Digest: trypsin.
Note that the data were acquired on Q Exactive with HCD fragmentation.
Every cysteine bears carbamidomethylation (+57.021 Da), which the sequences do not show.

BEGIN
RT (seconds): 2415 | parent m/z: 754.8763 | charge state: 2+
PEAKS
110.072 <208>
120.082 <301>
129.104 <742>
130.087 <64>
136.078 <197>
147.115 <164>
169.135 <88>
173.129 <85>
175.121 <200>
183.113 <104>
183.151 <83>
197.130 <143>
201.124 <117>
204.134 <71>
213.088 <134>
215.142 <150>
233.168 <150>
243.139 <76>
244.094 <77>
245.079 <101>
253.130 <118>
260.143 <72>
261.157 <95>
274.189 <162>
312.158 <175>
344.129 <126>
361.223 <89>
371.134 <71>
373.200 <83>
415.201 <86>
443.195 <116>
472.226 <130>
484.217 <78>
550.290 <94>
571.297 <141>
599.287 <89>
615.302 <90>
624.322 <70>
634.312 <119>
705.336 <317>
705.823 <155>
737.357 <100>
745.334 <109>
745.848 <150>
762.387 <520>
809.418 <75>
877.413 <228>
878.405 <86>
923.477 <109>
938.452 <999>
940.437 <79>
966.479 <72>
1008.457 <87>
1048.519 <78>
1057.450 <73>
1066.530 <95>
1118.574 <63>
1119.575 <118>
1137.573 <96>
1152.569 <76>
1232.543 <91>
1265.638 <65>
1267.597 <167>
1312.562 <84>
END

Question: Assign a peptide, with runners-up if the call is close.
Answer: VPDMKPSMFDVSR
How sure: confident, 99%

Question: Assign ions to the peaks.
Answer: 175.121 y1; 361.223 y3; 938.452 y8; 1066.530 y9; 705.336 y12++; 197.130 b2; 312.158 b3; 443.195 b4; 571.297 b5; 615.302 b11-H2O++; 169.135 a2; 415.201 a4; 344.129 internal PDM; 472.226 internal PDMK; 120.082 immonium F

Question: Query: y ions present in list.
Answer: y1, y3, y8, y9 and y12.

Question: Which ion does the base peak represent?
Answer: mz=938.452; ion=y8; description=the last 8 residues (PSMFDVSR), charge 1+

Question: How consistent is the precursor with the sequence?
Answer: Against the calculated m/z of 754.8654, the error is +14.4 ppm.